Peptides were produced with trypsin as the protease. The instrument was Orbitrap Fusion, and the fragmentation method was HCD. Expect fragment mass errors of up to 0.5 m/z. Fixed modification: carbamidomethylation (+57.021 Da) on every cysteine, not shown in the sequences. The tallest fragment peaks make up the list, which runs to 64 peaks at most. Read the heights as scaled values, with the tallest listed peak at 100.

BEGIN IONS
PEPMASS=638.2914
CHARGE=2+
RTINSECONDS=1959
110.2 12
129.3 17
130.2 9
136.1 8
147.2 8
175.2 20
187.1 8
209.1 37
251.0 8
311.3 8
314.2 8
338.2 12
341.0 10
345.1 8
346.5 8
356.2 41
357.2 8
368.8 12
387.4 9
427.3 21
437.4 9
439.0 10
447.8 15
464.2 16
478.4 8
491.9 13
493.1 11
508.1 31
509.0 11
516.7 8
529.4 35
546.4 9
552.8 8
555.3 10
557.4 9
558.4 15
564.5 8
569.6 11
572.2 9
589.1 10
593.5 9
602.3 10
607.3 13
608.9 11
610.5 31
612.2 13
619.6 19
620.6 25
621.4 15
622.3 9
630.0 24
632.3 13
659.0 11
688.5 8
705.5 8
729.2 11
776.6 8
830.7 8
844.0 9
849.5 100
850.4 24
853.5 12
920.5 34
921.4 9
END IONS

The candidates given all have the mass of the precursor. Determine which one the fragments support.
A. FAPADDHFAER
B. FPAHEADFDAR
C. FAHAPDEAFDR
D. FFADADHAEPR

Answer: C

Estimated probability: 99%
Annotated peaks: 110.2: H immonium; 175.2: y1; 338.2: b3-18; 356.2: b3; 357.2: b3 M+1; 427.3: b4; 508.1: y4; 509.0: y4 M+1; 529.4: y9^2; 849.5: y7; 850.4: y7 M+1; 920.5: y8; 921.4: y8 M+1